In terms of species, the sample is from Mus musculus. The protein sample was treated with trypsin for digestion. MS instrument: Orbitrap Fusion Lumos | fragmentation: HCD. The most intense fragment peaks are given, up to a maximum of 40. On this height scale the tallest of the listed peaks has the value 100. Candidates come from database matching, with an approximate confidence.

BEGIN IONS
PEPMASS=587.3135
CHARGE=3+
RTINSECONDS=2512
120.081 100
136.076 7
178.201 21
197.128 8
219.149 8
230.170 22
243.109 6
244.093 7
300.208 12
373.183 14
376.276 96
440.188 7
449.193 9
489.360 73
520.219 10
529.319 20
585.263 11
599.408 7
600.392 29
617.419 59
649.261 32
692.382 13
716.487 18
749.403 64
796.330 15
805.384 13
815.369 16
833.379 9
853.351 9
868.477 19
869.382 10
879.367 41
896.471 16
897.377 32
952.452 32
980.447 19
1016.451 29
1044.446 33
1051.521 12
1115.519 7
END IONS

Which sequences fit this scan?
RTDM[+15.9949]EFTFVQLK[+229.1629] (99%)

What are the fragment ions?
376.276,y1
489.360,y2
617.419,y3
716.487,y4
373.183,b3
520.219,b4
649.261,b5
796.330,b6
897.377,b7
449.193,b7^2
1044.446,b8
599.408,y3-H2O
600.392,y3-NH3
585.263,b5-CH4SO
833.379,b7-CH4SO
879.367,b7-H2O
440.188,b7-H2O^2
980.447,b8-CH4SO
869.382,a7
1016.451,a8
120.081,immonium F
230.170,intact tag

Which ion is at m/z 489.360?
The ion observed at m/z 489.360 is y2. It represents the last 2 residues (LK), charge 1+.

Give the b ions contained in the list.
b3, b4, b5, b6, b7 and b8.

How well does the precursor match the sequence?
With a calculated m/z of 587.3132, the error comes to +0.5 ppm.

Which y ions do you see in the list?
y1, y2, y3 and y4.